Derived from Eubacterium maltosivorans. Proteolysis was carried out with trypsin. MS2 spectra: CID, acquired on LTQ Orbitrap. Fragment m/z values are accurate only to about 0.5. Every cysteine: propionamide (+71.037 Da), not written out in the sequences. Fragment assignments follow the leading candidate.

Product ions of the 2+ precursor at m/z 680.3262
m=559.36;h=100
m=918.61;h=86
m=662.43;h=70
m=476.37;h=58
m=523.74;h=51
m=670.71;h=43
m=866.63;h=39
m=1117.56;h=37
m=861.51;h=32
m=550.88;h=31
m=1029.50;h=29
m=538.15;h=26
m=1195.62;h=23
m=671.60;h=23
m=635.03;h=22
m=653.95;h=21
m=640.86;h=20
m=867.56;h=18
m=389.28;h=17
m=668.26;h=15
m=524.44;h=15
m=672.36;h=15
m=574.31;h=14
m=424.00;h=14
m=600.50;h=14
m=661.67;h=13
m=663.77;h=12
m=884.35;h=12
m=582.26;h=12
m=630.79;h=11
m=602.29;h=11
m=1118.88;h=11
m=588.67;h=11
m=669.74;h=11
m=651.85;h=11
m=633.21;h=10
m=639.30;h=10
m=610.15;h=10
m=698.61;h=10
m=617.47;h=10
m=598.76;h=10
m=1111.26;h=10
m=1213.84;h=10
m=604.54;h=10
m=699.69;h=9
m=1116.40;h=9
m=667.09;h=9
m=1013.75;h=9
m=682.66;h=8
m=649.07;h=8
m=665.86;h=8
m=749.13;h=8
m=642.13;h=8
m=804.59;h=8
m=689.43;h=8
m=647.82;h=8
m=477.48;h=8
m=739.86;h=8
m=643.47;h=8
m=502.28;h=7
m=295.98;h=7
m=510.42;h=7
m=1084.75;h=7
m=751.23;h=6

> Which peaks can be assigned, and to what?
389.28 = y4+; 476.37 = y5+; 689.43 = y7+; 804.59 = y8+; 861.51 = y9+; 918.61 = y10+; 523.74 = y11++; 1117.56 = y12+; 559.36 = y12++; 884.35 = b9+; 866.63 = b9-H2O+; 1195.62 = b13-H2O+; 643.47 = a7+; 477.48 = y5+ isotope; 867.56 = b9-H2O+ isotope

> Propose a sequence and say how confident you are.
EIAQGGDNVSGGQK (prob. 0.99)

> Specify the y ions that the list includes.
y4, y5, y7, y8, y9, y10, y11 and y12.

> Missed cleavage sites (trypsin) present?
None were missed.

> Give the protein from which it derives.
ABC transporter ATP-binding protein (CPZ25_019380, A0A4P9CCM3), residues 630 to 643.